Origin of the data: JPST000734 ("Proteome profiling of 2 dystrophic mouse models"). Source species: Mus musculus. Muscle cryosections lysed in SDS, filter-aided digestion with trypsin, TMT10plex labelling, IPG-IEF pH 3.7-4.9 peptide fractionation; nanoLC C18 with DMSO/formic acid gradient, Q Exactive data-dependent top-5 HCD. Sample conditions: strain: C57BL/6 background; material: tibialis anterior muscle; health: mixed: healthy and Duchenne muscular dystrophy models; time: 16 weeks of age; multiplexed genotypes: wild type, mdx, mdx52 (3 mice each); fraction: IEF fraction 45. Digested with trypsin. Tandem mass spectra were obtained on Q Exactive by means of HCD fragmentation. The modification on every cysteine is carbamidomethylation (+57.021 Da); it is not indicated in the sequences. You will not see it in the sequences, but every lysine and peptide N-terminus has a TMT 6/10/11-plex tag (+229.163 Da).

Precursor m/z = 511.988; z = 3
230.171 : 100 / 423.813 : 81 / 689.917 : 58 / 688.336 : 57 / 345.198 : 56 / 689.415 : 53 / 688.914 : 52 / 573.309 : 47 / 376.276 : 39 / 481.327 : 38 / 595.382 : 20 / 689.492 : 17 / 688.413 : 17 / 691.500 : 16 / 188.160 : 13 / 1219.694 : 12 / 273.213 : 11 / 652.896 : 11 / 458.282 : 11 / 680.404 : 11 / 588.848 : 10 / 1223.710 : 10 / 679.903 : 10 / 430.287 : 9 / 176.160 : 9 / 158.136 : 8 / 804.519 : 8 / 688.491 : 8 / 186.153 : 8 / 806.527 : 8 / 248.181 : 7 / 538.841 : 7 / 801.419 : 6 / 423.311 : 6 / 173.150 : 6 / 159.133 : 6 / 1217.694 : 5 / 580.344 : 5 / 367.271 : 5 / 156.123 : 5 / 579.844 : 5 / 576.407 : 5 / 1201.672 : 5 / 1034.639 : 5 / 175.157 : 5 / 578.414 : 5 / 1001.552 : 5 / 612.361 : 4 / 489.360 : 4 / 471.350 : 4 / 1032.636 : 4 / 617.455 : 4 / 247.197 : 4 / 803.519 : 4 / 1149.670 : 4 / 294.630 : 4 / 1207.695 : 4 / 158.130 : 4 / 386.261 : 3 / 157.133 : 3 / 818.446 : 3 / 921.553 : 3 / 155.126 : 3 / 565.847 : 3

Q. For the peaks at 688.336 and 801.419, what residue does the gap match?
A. Peak-to-peak difference 113.083; matches leucine or isoleucine (L/I), residue mass 113.084.

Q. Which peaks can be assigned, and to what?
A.
y1 +K 376.276
y2++ +K 367.271
y3++ +L 423.813
y4++ +D 481.327
y5++ +D 538.841
y6++ +L 595.382
b1 +D 345.198
b2 +L 458.282
b3 +D 573.309
b4 +D 688.336
b5 +L 801.419
b6++ +K 579.844
a2 430.287
whole tag 230.171
b6++ 13C 580.344

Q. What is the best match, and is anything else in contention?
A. DLDDLKK
Posterior probability: 0.90
Other candidates: DIDDLKK - 0.05
The I/L forms fit the peaks equally well.